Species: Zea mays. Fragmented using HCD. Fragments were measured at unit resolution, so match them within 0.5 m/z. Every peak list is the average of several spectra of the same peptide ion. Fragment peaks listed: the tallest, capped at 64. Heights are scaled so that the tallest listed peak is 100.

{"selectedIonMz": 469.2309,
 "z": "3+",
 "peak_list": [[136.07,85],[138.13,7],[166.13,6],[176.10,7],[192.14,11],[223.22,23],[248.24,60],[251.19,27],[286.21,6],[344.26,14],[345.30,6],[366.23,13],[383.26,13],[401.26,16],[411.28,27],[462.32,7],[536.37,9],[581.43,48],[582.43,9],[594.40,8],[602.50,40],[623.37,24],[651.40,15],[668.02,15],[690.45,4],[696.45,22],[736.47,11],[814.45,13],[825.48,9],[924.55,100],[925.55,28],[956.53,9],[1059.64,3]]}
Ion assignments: 248.24 is y2, 411.28 is y3, 581.43 is y5, 696.45 is y6, 924.55 is y8, 602.50 is y11²⁺, 668.02 is y12²⁺, 825.48 is b8, 136.07 is Y immonium, 582.43 is y5+i, 925.55 is y8+i
Putative IDs:
- AMAAHLDDLGYTK, 99%
Explained intensity: 64%
Bonds covered: 7 of 12